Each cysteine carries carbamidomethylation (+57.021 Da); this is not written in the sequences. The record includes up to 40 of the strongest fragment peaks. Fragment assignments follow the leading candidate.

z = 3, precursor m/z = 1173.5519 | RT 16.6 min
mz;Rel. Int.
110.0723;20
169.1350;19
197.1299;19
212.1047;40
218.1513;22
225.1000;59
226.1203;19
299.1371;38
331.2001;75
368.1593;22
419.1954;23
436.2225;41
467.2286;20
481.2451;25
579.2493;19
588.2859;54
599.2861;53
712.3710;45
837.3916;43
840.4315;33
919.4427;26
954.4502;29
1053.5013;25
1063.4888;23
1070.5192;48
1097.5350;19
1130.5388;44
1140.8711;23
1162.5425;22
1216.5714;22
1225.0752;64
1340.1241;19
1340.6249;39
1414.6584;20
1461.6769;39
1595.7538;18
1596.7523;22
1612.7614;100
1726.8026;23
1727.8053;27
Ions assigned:
mz,ion
218.1513,y2 +AK
436.2225,y3 +W[+31.9898]
599.2861,y4 +Y
1097.5350,y8
1414.6584,y11 +STE
1612.7614,y13 +PT
1726.8026,y14 +N
1225.0752,y21^2+
197.1299,b2 +VP
712.3710,b7
840.4315,b8 +Q
1070.5192,b10 +TE
1340.1241,b25^2+
419.1954,y3-NH3
1216.5714,y21-NH3^2+
467.2286,b5-H2O
1053.5013,b10-NH3
169.1350,a2
212.1047,int PN
225.1000,int SH
226.1203,int PQ
299.1371,int PNS
110.0723,immonium H
1340.6249,b25^2+ isotope
1727.8053,y14 isotope
Call: VPNSSLNQTEPQVSSSHNPTSTEEQQLYW[+31.9898]AK
Reliability: 40%
Precursor neutral mass: 3517.634 Da

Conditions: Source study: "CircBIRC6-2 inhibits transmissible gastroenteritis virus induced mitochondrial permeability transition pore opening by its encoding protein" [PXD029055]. Species sampled: Sus scrofa domesticus. Experimental condition: strain: IPEC-J2; material: cells; genotype: overexpression of Flag-BIRC6-236aa; treatment: TGEV infection; dose: 1 MOI; time: 12 h after infection. Digestion protease: trypsin. Peptides were fragmented with HCD and the spectra were recorded on Orbitrap Fusion Lumos.